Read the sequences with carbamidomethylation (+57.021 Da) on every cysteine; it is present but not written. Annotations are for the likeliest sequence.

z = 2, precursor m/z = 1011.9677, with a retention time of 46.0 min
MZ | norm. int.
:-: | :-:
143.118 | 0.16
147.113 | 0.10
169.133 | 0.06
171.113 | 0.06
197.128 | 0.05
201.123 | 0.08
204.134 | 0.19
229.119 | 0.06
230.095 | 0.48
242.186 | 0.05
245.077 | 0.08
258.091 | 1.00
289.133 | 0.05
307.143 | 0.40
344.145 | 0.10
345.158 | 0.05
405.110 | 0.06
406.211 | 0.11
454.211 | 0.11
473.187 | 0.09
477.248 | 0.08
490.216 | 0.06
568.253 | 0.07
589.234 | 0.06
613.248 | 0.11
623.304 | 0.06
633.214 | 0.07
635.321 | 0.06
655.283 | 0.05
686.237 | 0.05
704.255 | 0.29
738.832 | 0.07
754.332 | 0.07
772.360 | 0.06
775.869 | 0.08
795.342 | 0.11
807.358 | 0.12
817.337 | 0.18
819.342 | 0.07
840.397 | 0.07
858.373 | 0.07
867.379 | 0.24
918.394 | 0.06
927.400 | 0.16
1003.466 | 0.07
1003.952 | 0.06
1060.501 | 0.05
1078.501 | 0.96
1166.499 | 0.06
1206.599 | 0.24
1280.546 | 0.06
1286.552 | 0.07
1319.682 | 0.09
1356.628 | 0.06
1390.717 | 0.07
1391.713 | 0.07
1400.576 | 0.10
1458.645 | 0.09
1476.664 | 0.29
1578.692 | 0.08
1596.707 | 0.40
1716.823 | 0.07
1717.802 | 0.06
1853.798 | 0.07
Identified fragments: 147.113 -> y(1), 307.143 -> y(2), 406.211 -> y(3), 477.248 -> y(4), 635.321 -> y(6), 795.342 -> y(7), 1078.501 -> y(10), 1206.599 -> y(11), 1319.682 -> y(12), 1390.717 -> y(13), 775.869 -> y(14)++, 840.397 -> y(15)++, 229.119 -> b(2), 344.145 -> b(3), 473.187 -> b(4), 633.214 -> b(5), 704.255 -> b(6), 817.337 -> b(7), 289.133 -> y(2)-H2O, 1060.501 -> y(10)-H2O, 686.237 -> b(6)-H2O, 201.123 -> a(2), 143.118 -> int. AV-CO, 171.113 -> int. AV, 242.186 -> int. LK, 245.077 -> int. DE, 345.158 -> int. CAL, 405.110 -> int. DEC, 1391.713 -> y(13) isotope
Sequence: DLDECALKPSVCGTAVCK [0.99]
Elemental formula: C82H139N23O30S3
Explained intensity: 45%
Bonds covered: 13 of 17
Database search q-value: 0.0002
From protein: Vitamin K-dependent protein S (Pros1, Q08761)
Location: 201-218
Observed mass: 2021.921 Da
Order not shown by the fragments: D1-L2, P9-V11, G13-T14

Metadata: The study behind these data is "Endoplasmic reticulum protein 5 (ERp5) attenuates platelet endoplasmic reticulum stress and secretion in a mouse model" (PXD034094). The sample was prepared from Mus musculus. Sample conditions: genotype: wild type; material: platelet releasate; treatment: thrombin 0.5 U/ml; time: 5 min; sex: male. The digest was prepared with trypsin. How were the spectra acquired? On Q Exactive HF, using HCD.